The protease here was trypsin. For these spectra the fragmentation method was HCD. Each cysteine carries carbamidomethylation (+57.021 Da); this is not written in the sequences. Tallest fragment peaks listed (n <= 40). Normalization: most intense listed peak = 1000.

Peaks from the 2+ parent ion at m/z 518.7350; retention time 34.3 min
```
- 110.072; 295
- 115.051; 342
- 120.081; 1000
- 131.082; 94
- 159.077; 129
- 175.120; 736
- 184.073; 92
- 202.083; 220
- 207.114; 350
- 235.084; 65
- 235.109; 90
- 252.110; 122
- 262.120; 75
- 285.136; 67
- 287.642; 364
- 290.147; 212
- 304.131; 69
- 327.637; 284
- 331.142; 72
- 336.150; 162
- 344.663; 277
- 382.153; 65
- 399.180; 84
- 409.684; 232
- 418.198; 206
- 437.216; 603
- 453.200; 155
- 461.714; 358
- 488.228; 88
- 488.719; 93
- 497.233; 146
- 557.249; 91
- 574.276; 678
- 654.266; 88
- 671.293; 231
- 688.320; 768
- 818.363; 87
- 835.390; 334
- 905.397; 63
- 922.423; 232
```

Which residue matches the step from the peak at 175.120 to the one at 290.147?
The separation is 115.027, consistent with aspartate (D) at residue mass 115.027.

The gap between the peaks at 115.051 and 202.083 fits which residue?
The match is serine (S): gap 87.032, residue mass 87.032.

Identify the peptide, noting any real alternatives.
[+43.0058]-ASFNHFDR
Reliability: 99%

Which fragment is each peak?
y1 175.120
y2 290.147
y3 437.216
y4 574.276
y4++ 287.642
y5 688.320
y5++ 344.663
y6 835.390
y6++ 418.198
y7 922.423
y7++ 461.714
b1 115.051
b2 202.083
y4-NH3 557.249
y5-NH3 671.293
y5-NH3++ 336.150
y6-NH3 818.363
y6-NH3++ 409.684
y7-NH3 905.397
y7-NH3++ 453.200
b2-H2O 184.073
b3-H2O 331.142
internal SF-CO 207.114
internal SF 235.109
internal NH 252.110
internal FN 262.120
internal HF 285.136
internal FNH 399.180
Imm-H 110.072
Imm-F 120.081

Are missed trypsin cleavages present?
Zero.

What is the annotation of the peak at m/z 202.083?
m/z 202.083 is assigned as b2, that is, the first 2 residues (AS), charge 1+.

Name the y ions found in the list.
y1, y2, y3, y4, y5, y6 and y7.